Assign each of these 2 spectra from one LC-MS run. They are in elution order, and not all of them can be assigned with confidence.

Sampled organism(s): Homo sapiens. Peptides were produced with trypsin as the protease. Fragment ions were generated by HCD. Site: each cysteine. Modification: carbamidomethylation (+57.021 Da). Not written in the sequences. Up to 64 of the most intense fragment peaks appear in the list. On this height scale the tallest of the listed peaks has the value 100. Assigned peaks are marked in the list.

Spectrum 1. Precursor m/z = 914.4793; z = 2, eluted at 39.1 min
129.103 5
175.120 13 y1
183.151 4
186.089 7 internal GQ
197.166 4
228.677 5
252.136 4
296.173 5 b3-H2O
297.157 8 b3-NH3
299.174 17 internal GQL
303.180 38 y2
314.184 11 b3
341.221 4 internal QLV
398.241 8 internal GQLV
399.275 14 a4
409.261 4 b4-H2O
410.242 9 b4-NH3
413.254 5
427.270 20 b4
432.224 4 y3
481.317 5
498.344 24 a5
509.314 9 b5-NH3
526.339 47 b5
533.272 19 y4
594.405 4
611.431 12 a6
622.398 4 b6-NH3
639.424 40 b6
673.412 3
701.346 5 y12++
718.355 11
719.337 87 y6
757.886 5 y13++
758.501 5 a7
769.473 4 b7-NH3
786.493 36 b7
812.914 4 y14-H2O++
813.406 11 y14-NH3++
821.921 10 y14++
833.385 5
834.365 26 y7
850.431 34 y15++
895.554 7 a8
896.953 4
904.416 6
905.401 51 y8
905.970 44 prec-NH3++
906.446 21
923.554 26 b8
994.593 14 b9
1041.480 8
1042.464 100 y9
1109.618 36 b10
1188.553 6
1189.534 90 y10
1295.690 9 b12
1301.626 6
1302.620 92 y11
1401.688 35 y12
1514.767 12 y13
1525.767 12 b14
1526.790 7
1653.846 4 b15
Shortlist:
* KGQLVLFHADGQ(+0.98)TEQR [99%]
Theoretical neutral mass: 1826.9275 Da | Error: +9.0 ppm | From protein: N-acetylglucosamine-1-phosphodiester alpha-N-acetylglucosaminidase (NAGPA, Q9UK23) | Taxon: Homo sapiens

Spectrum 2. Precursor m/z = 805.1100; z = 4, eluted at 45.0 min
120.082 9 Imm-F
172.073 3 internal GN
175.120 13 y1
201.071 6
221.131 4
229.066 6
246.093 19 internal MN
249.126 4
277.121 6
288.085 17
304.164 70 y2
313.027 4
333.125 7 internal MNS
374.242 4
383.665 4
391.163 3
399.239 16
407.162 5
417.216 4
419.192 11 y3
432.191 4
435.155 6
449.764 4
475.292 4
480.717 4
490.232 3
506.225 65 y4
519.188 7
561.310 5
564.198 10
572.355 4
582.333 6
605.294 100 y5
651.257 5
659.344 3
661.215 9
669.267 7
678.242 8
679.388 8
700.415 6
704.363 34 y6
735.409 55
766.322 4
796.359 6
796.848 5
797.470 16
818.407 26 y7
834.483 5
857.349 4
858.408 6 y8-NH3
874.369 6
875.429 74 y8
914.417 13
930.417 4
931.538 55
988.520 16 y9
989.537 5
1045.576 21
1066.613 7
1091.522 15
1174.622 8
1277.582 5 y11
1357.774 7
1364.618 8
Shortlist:
* AADCRVAQN(+0.98)GGFFRMNSGECLGNVVSDER [55%]
* AADCRVAQNGGFFRMN(+0.98)SGECLGNVVSDER [10%]
* AADCRVAQNGGFFRMNSGECLGNVVSDER with an M+1 precursor [10%]
* AADCRVAQ(+0.98)NGGFFRMNSGECLGNVVSDER [10%]
From protein: N-acetylglucosamine-1-phosphodiester alpha-N-acetylglucosaminidase (NAGPA, Q9UK23) | Taxon: Homo sapiens